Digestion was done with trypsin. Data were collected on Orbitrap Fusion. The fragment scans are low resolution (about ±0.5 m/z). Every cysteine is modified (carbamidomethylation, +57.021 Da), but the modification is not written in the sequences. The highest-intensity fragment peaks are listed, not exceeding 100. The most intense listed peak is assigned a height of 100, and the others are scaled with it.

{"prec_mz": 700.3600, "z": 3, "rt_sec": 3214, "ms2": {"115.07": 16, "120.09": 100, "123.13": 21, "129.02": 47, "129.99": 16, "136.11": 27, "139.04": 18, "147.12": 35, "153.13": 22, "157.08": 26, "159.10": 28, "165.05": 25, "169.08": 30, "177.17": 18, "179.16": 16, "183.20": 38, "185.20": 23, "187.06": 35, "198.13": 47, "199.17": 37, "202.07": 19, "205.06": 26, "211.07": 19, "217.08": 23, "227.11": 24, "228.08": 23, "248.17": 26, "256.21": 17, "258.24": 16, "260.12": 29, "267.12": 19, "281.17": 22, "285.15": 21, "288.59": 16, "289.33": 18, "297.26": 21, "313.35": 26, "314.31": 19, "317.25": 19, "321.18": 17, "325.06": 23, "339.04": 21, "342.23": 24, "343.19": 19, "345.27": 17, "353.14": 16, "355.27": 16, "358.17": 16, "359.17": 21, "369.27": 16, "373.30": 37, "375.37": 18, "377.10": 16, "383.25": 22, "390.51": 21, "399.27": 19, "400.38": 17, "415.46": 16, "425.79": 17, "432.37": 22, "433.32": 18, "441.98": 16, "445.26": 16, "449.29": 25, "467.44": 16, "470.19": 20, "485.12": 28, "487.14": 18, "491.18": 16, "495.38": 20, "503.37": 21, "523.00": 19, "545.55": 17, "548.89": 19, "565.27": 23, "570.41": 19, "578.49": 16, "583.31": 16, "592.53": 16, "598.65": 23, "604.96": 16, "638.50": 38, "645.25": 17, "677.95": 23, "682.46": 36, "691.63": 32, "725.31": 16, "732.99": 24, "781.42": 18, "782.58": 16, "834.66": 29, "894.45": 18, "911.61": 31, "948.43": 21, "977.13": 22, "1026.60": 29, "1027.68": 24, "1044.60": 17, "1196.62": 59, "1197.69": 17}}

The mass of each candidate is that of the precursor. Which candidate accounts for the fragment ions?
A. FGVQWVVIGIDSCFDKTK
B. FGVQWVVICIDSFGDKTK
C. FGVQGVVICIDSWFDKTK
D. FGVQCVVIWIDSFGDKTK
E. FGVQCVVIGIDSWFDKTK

Answer: E
Matched fragment ions of the b and y series: 11 for A, 11 for B, 12 for C, 14 for D and 16 for E.

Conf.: 0.99
Peak assignments: 120.09 is Imm-F; 1196.62 is y10; 129.02 is y1-18; 638.50 is y5 or b12^2; 147.12 is y1; 187.06 is b2-18; 691.63 is b6; 911.61 is y7; 1026.60 is y8; 834.66 is y14^2; 159.10 is Imm-W; 248.17 is y2; 205.06 is b2; 1027.68 is y8 13C; 432.37 is b4; 570.41 is y9^2; 177.17 is a2; 1197.69 is y10 13C; 491.18 is y4